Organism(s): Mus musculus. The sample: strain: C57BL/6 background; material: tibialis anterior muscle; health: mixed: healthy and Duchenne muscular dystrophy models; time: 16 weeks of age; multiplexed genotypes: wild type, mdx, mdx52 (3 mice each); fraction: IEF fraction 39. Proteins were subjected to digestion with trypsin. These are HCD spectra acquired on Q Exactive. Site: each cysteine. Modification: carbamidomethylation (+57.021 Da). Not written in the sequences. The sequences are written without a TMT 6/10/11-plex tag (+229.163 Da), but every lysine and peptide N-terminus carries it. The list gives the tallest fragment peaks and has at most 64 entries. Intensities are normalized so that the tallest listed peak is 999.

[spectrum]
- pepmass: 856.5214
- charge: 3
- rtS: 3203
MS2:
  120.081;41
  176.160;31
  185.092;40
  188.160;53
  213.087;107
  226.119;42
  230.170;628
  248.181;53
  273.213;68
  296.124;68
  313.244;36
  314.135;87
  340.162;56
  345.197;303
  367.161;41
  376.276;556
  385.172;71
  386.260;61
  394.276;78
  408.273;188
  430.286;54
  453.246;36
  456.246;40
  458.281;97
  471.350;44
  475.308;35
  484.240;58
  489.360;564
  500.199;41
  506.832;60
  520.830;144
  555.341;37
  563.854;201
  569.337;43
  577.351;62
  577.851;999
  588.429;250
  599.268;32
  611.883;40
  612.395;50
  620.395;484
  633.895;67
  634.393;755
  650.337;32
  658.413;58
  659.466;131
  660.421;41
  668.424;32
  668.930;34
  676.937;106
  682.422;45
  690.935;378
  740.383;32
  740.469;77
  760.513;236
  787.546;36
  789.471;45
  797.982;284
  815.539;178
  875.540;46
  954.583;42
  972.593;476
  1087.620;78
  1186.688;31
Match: DIKPQNLLVDPDTAVLK at M+1, probability 0.90
Modified residues: only the fixed ones; Elemental formula: C108[13C]12H203N24[15N]3O33; Share of listed intensity explained: 79%
Peak identities: 185.092 (internal-DP-CO), 213.087 (internal-DP), 226.119 (internal-PQ), 230.170 (whole tag), 296.124 (internal-PDT-H2O), 314.135 (internal-PDT), 340.162 (internal-PQN), 345.197 (b1), 376.276 (y1), 385.172 (internal-PDTA), 408.273 (b3(2+)), 430.286 (a2), 453.246 (internal-PQNL), 458.281 (b2), 471.350 (y2-H2O), 484.240 (internal-PDTAV), 489.360 (y2), 520.830 (b5(2+)), 569.337 (b6-NH3(2+)), 577.851 (b6(2+)), 588.429 (y3), 634.393 (b7(2+)), 659.466 (y4), 682.422 (b8-NH3(2+)), 690.935 (b8(2+)), 740.469 (b9(2+)), 760.513 (y5), 787.546 (a3), 789.471 (b10-NH3(2+)), 797.982 (b10(2+)), 815.539 (b3), 875.540 (y6), 954.583 (y7-H2O), 972.593 (y7), 1087.620 (y8), 1186.688 (y9)